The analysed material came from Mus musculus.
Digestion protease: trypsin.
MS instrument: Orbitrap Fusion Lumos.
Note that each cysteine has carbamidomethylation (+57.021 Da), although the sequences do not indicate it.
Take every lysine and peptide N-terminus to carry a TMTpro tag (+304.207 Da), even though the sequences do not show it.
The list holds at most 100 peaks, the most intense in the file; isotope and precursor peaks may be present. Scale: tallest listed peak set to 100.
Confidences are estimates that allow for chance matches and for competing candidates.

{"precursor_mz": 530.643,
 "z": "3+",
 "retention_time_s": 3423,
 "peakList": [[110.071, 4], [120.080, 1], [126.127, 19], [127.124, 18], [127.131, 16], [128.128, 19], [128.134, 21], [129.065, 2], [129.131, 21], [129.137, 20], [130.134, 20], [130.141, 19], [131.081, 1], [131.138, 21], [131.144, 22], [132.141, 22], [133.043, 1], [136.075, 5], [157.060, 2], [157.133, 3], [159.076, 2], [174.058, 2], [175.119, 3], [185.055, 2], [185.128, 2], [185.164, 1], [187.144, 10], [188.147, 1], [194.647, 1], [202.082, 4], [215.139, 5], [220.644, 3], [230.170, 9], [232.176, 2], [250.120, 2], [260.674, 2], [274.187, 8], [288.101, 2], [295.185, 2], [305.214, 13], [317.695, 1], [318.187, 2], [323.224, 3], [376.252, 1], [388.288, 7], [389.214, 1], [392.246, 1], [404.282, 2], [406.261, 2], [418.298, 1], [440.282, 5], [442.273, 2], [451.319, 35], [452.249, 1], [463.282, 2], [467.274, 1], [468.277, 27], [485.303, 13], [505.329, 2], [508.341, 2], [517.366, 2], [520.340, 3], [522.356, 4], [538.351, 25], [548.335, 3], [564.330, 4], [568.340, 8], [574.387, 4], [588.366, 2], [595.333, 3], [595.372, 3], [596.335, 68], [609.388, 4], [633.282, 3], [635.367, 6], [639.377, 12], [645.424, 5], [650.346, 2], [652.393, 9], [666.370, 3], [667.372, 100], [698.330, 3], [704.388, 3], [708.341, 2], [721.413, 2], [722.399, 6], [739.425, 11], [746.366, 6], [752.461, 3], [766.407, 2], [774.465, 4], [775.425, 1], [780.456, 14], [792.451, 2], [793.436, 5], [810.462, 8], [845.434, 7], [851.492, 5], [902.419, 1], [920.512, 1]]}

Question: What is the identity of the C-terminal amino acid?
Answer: Lysine, written K.

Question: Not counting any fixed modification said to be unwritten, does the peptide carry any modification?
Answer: None to report.

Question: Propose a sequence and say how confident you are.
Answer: YQAIASNSK (prob. 99%)

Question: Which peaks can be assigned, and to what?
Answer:
| m/z | ion |
|---|---|
| 126.127 | tag reporter |
| 127.124 | tag reporter |
| 127.131 | tag reporter |
| 128.128 | tag reporter |
| 128.134 | tag reporter |
| 129.131 | tag reporter |
| 129.137 | tag reporter |
| 130.134 | tag reporter |
| 130.141 | tag reporter |
| 131.081 | internal AS-28 |
| 131.138 | tag reporter |
| 131.144 | tag reporter |
| 132.141 | tag reporter |
| 136.075 | imm. Y |
| 157.133 | internal AI-28 |
| 159.076 | internal AS |
| 185.128 | internal AI |
| 202.082 | internal SN |
| 260.674 | y2-18^2 |
| 305.214 | whole tag |
| 317.695 | y3-18^2 |
| 318.187 | y3-17^2 |
| 440.282 | a1 |
| 451.319 | y1 |
| 468.277 | b1 |
| 520.340 | y2-18 |
| 538.351 | y2 |
| 568.340 | a2 |
| 596.335 | b2 |
| 635.367 | y3-17 |
| 639.377 | a3 |
| 650.346 | b3-17 |
| 652.393 | y3 |
| 667.372 | b3 |
| 721.413 | y4-18 |
| 722.399 | y4-17 |
| 739.425 | y4 |
| 752.461 | a4 |
| 780.456 | b4 |
| 792.451 | y5-18 |
| 793.436 | y5-17 |
| 810.462 | y5 |
| 851.492 | b5 |
| 920.512 | b6-18 |